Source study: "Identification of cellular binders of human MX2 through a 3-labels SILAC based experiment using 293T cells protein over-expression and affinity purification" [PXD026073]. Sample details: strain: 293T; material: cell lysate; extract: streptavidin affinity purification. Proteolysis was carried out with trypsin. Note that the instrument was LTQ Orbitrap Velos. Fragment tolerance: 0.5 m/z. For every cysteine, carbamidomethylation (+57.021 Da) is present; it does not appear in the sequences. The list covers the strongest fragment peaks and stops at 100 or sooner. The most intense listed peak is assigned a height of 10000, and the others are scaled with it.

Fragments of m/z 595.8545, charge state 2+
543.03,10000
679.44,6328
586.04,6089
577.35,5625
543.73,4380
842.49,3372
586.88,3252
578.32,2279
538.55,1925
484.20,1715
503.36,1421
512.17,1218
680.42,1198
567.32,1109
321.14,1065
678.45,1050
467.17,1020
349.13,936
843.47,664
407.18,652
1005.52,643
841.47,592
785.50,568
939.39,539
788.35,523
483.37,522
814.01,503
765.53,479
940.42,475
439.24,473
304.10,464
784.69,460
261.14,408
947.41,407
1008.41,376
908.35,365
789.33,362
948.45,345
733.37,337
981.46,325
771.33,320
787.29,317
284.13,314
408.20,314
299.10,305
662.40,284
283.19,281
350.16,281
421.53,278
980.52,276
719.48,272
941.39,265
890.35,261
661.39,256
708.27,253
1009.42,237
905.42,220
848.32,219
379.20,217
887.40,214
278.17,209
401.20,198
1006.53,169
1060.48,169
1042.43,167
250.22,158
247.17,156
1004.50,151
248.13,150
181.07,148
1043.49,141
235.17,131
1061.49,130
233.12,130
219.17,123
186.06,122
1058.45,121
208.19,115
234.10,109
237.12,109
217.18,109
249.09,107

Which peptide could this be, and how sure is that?
GGAYYPVTVK(+4)K(+4) (confidence 99%)

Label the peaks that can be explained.
283.19 = y2 +K(+4)K(+4), 483.37 = y4 +TV, 679.44 = y6 +PV, 842.49 = y7 +Y, 1005.52 = y8 +Y, 503.36 = y8++, 567.32 = y10++ +GA, 349.13 = b4, 512.17 = b5 +Y, 708.27 = b7 +PV, 908.35 = b9 +TV, 661.39 = y6-H2O, 662.40 = y6-NH3, 890.35 = b9-H2O, 321.14 = a4, 484.20 = a5, 350.16 = b4 iso1, 680.42 = y6 iso1, 843.47 = y7 iso1, 1006.53 = y8 iso1

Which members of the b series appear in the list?
b4, b5, b7 and b9.